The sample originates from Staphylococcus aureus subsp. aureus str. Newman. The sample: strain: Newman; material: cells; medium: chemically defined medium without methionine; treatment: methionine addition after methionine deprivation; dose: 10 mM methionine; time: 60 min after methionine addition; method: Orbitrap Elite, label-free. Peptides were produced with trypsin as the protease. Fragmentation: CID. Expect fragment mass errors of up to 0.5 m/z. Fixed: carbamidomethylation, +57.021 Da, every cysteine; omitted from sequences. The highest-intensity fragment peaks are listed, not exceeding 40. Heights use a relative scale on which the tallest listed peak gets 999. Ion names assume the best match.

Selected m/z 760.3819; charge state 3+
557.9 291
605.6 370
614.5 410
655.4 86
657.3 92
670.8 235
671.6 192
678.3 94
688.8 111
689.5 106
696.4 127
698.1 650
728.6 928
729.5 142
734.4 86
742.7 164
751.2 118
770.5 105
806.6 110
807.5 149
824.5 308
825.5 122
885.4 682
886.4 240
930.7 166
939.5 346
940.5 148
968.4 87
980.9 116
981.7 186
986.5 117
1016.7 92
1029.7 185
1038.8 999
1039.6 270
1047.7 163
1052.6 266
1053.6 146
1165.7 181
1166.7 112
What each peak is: 557.9 b(9)++, 605.6 b(10)-H2O++, 614.5 b(10)++, 655.4 b(5), 670.8 b(11)++, 696.4 y(6), 698.1 y(12)++, 728.6 b(12)++, 770.5 b(6), 824.5 y(7), 825.5 y(7) iso1, 885.4 b(7), 886.4 b(7) iso1, 930.7 b(15)++, 939.5 y(8), 940.5 y(8) iso1, 980.9 b(16)++, 986.5 b(8), 1029.7 b(17)-H2O++, 1038.8 b(17)++, 1052.6 y(9), 1053.6 y(9) iso1, 1165.7 y(10), 1166.7 y(10) iso1
Candidate: VFHRDDDTKLIDQYLTN(deam)GK
Assignment confidence: fairly confident
Modified residues: deamidation on N17; Mass error: +0.4 ppm; Share of listed intensity explained: 77%; Cleavages seen: 12 of 18; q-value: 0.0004; Precursor neutral mass: 2278.124 Da; Residues the ladder does not order: V1-D5, Y14-L15, G18-K19